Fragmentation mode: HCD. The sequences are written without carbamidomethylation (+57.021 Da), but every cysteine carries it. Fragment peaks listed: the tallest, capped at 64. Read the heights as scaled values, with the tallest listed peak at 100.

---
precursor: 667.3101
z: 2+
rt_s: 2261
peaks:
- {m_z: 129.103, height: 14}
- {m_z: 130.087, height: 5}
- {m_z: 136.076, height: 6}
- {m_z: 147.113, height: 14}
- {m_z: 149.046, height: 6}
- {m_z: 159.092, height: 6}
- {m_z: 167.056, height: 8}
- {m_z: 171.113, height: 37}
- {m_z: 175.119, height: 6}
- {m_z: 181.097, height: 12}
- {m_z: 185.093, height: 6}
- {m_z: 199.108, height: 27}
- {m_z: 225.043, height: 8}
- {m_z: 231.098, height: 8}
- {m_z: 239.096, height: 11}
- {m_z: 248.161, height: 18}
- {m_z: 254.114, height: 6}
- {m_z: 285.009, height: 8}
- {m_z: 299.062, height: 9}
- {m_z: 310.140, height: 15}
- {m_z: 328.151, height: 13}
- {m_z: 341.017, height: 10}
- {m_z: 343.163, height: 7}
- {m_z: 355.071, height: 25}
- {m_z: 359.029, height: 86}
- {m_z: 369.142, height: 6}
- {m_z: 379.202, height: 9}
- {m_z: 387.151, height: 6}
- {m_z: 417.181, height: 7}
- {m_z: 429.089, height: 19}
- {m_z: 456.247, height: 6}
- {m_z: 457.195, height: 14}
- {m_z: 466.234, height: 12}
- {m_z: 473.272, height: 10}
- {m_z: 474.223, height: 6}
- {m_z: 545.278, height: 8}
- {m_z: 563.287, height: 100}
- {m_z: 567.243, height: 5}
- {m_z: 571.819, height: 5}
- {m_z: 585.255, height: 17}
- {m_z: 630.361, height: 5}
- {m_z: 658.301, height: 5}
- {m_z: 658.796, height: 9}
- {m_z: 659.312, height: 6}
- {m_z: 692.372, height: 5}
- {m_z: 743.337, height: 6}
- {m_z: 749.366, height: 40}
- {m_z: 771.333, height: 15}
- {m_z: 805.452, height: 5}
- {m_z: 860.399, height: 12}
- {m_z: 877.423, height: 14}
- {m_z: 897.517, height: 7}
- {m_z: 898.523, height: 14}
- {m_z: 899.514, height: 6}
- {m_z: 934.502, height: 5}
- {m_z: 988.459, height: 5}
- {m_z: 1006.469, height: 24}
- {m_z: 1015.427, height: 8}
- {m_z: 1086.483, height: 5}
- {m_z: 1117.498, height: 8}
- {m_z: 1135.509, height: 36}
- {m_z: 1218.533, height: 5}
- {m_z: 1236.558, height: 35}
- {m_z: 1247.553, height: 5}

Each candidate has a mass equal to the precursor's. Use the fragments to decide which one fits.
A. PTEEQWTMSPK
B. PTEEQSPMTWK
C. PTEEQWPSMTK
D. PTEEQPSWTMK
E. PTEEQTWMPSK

Answer: C

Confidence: 99%
Marked peaks: 147.113 (y1), 248.161 (y2), 379.202 (y3), 466.234 (y4), 563.287 (y5), 749.366 (y6), 877.423 (y7), 1006.469 (y8), 1135.509 (y9), 1236.558 (y10), 199.108 (b2), 328.151 (b3), 457.195 (b4), 585.255 (b5), 771.333 (b6), 129.103 (y1-H2O), 130.087 (y1-NH3), 545.278 (y5-H2O), 860.399 (y7-NH3), 988.459 (y8-H2O), 1117.498 (y9-H2O), 181.097 (b2-H2O), 310.140 (b3-H2O), 567.243 (b5-H2O), 171.113 (a2), 743.337 (a6), 658.301 (parent-H2O²⁺), 658.796 (parent-NH3²⁺), 185.093 (internal PS), 231.098 (internal TE), 369.142 (internal EEQ-H2O), 387.151 (internal EEQ), 417.181 (internal PSMT), 159.092 (imm(W))